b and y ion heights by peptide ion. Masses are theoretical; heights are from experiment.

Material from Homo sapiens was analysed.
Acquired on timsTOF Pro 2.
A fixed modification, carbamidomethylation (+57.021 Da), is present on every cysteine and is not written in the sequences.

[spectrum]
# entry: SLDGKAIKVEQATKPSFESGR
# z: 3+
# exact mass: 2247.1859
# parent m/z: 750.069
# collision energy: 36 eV
"m/z","интенсивность","отнесение"
"316.1503","32.4","b3"
"319.1725","58.1","y3"
"373.1718","100.0","b4"
"454.2352","36.5","y8²⁺"
"501.2667","86.5","b5"
"504.7591","14.9","y9²⁺"
"521.3006","64.8","b10²⁺"
"540.2776","72.9","y10²⁺"
"572.3038","43.2","b6"
"595.2834","55.4","y5"
"604.3069","47.3","y11²⁺"
"620.8484","33.8","b12²⁺"
"671.3723","35.1","b13²⁺"
"682.3155","16.2","y6"
"685.3879","93.3","b7"
"718.3624","51.4","y13²⁺"
"735.4197","52.7","b14²⁺"
"779.3682","97.3","y7"
"783.9461","47.3","b15²⁺"
"874.4705","32.4","y16²⁺"
"912.5513","63.5","b9"
"938.5180","68.9","y17²⁺"
"965.5176","52.7","b18²⁺"
"967.0287","43.2","y18²⁺"
"1008.5109","43.2","y9"
"1009.0337","70.3","b19²⁺"
"1024.5422","33.8","y19²⁺"
"1041.5939","32.4","b10"
"1079.5480","66.2","y10"
"1240.6896","39.2","b12"
"1341.7373","13.5","b13"
"1435.7175","17.6","y13"
"1469.8323","43.2","b14"

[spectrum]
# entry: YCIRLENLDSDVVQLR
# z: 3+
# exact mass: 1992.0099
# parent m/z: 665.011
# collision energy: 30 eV
"m/z","интенсивность","отнесение"
"288.2030","23.9","y2"
"365.2163","22.7","y6²⁺"
"416.2616","63.6","y3"
"475.2317","73.9","b7²⁺"
"515.3300","64.8","y4"
"531.7737","12.5","b8²⁺"
"589.2872","45.5","b9²⁺"
"614.3984","56.8","y5"
"690.3167","45.5","b11²⁺"
"706.3705","54.5","b5"
"729.4254","44.3","y6"
"778.9232","80.7","y13²⁺"
"816.4574","14.8","y7"
"835.4131","100.0","b6"
"835.4652","58.0","y14²⁺"
"915.4805","12.5","y15²⁺"
"931.4843","63.6","y8"
"949.4560","54.5","b7"
"1062.5400","45.5","b8"
"1158.6113","26.1","y10"
"1379.6260","12.5","b11"

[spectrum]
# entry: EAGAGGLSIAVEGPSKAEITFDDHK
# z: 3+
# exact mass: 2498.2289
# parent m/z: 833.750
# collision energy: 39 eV
"m/z","интенсивность","отнесение"
"258.1085","14.9","b3"
"284.1717","70.3","y2"
"386.1670","41.9","b5"
"399.1987","50.0","y3"
"443.1885","33.8","b6"
"538.2563","27.0","y9²⁺"
"556.2726","44.6","b7"
"661.2940","14.9","y5"
"722.8570","100.0","y13²⁺"
"756.3887","72.9","b9"
"762.3417","13.5","y6"
"787.3783","29.7","y14²⁺"
"836.9125","51.4","y15²⁺"
"872.4310","90.5","y16²⁺"
"928.9731","59.5","y17²⁺"
"972.4891","64.8","y18²⁺"
"1004.4683","43.2","y8"
"1029.0311","16.2","y19²⁺"
"1057.5419","60.8","y20²⁺"
"1086.0526","67.6","y21²⁺"
"1121.5712","55.4","y22²⁺"
"1150.0819","63.5","y23²⁺"
"1290.6324","33.8","y11"
"1387.6852","60.8","y12"
"1444.7067","45.9","y13"

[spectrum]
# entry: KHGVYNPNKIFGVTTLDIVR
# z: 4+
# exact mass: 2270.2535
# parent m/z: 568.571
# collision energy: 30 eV
"m/z","интенсивность","отнесение"
"323.1826","13.5","b3"
"387.2714","29.0","y3"
"422.2510","22.6","b4"
"455.7301","29.0","b8²⁺"
"502.2984","100.0","y4"
"519.7776","18.7","b9²⁺"
"576.3196","17.4","b10²⁺"
"585.3143","18.7","b5"
"615.3824","20.6","y5"
"649.8538","43.2","b11²⁺"
"678.3646","13.5","b12²⁺"
"699.3573","20.6","b6"
"716.4301","23.9","y6"
"727.8988","6.5","b13²⁺"
"786.9590","6.5","y14²⁺"
"817.4778","28.4","y7"
"828.9465","14.8","b15²⁺"
"910.4530","6.5","b8"
"1038.5480","36.1","b9"
"1151.6320","28.4","b10"

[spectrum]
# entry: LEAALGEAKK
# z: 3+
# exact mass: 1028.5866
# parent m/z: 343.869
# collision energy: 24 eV
"m/z","интенсивность","отнесение"
"275.2078","66.1","y2"
"314.1711","49.1","b3"
"346.2449","47.5","y3"
"385.2082","96.6","b4"
"475.2875","100.0","y4"
"498.2922","39.0","b5"
"532.3090","81.3","y5"
"645.3930","59.3","y6"

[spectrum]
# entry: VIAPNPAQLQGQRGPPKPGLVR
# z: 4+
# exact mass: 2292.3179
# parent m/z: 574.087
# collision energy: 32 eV
"m/z","интенсивность","отнесение"
"271.1765","63.1","y5²⁺"
"381.2496","48.7","b4"
"432.2767","26.1","y8²⁺"
"444.2929","35.1","y4"
"460.7874","18.9","y9²⁺"
"541.3456","62.2","y5"
"602.8673","42.3","y11²⁺"
"631.3781","100.0","y12²⁺"
"663.3824","20.7","b7"
"669.4406","9.0","y6"
"687.3860","64.8","b13²⁺"
"695.4073","44.1","y13²⁺"
"751.9493","30.6","y14²⁺"
"764.4232","18.9","b15²⁺"
"766.4934","47.8","y7"
"791.4410","51.4","b8"
"815.9786","9.0","y15²⁺"
"851.4972","39.6","y16²⁺"
"863.5461","41.4","y8"
"900.0236","57.7","y17²⁺"
"920.5676","22.5","y9"
"957.0450","51.4","y18²⁺"
"1005.5714","20.7","y19²⁺"
"1076.6687","24.3","y10"
"1389.8074","18.9","y13"

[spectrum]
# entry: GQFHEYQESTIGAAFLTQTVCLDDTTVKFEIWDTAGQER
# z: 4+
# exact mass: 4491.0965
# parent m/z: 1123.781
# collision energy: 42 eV
"m/z","интенсивность","отнесение"
"661.3264","26.5","y6"
"760.3442","39.8","b14²⁺"
"890.4205","12.0","b16²⁺"
"962.4326","56.6","y8"
"1055.4974","16.9","b19²⁺"
"1242.5892","39.8","y21²⁺"
"1306.6185","13.3","y22²⁺"
"1320.5854","100.0","b11"
"1357.1423","57.8","y23²⁺"
"1413.6843","53.0","y24²⁺"
"1487.2186","27.7","y25²⁺"

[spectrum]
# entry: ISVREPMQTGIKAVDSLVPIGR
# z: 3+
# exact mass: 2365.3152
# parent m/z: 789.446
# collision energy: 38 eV
"m/z","интенсивность","отнесение"
"442.2773","95.6","y4"
"456.2929","11.6","b4"
"471.2473","59.8","b8²⁺"
"541.3456","61.6","y5"
"550.2819","26.8","b10²⁺"
"577.8482","100.0","y11²⁺"
"585.3355","41.1","b5"
"606.8239","22.3","b11²⁺"
"634.3903","27.7","y12²⁺"
"662.9010","33.9","y13²⁺"
"682.3882","35.7","b6"
"706.3900","52.7","b13²⁺"
"713.4248","19.6","y14²⁺"
"741.4617","95.6","y7"
"755.9241","50.0","b14²⁺"
"777.4541","43.8","y15²⁺"
"813.4287","30.3","b7"
"813.4376","43.8","b15²⁺"
"856.4887","53.6","y8"
"913.4957","21.4","b17²⁺"
"941.4873","20.5","b8"
"955.5571","84.8","y9"
"956.0220","61.6","y18²⁺"
"963.0298","23.2","b18²⁺"
"1026.5942","18.8","y10"
"1042.5350","30.3","b9"
"1083.6068","44.7","y20²⁺"
"1099.5564","10.7","b10"
"1154.6892","10.7","y11"
"1212.6405","35.7","b11"
"1324.7947","9.8","y13"
"1340.7355","47.3","b12"
"1510.8411","31.2","b14"